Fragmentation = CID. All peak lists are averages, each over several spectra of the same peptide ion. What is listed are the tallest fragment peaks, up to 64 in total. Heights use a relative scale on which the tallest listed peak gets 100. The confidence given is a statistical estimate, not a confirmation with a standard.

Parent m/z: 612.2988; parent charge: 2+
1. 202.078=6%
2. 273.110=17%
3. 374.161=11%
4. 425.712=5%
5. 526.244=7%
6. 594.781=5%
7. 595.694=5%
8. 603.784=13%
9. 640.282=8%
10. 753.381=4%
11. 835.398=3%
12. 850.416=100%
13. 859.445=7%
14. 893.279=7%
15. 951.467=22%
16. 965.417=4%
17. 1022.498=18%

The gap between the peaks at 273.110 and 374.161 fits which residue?
The two peaks differ by 101.051; this matches threonine (T), residue mass 101.048.

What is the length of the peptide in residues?
The peptide has 11 residues.

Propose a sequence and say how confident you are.
SNATPINYSEK
Probability correct: 0.99

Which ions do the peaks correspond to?
b2 202.078, b3 273.110, b4 374.161, y7(2+) 425.712, y4 526.244, precursor-NH3(2+) 603.784, y5 640.282, y7 850.416, y8 951.467, y9 1022.498

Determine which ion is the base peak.
The peak at m/z 850.416 comes from y7, that is, the last 7 residues (PINYSEK), charge 1+.

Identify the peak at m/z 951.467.
The peak at m/z 951.467 comes from y8, that is, the last 8 residues (TPINYSEK), charge 1+.